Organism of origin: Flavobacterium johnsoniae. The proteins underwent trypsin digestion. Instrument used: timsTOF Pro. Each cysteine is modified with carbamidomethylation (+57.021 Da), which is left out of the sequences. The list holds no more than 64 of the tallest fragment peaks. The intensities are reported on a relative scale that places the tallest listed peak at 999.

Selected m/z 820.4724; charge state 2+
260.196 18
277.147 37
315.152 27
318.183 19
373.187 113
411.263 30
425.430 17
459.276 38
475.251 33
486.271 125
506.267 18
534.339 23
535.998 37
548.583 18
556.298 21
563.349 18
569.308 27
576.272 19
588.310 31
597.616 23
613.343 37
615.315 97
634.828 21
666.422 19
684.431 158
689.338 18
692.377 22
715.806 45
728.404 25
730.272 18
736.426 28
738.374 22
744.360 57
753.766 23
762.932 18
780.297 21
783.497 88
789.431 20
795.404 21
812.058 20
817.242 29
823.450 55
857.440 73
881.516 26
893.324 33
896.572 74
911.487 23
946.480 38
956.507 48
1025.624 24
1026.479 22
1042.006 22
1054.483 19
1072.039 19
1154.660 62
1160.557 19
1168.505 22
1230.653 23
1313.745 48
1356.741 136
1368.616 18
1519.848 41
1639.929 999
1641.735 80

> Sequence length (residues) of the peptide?
It has 15 residues.

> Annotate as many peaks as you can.
260.20	y(2)
318.18	int(FGI)
373.19	b(4)
486.27	b(5)
615.32	b(6)
666.42	y(6)-H2O
684.43	y(6)
736.43	y(13)(2+)
744.36	b(7)
762.93	y(14)-H2O(2+)
783.50	y(7)
857.44	b(8)
896.57	y(8)
956.51	b(9)
1025.62	y(9)
1154.66	y(10)
1639.93	precursor

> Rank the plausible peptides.
* PAFGIEELVPVDIIK, probability 0.99

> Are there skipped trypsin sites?
No.

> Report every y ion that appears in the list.
y2, y6, y7, y8, y9, y10 and y13.

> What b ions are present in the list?
b4, b5, b6, b7, b8 and b9.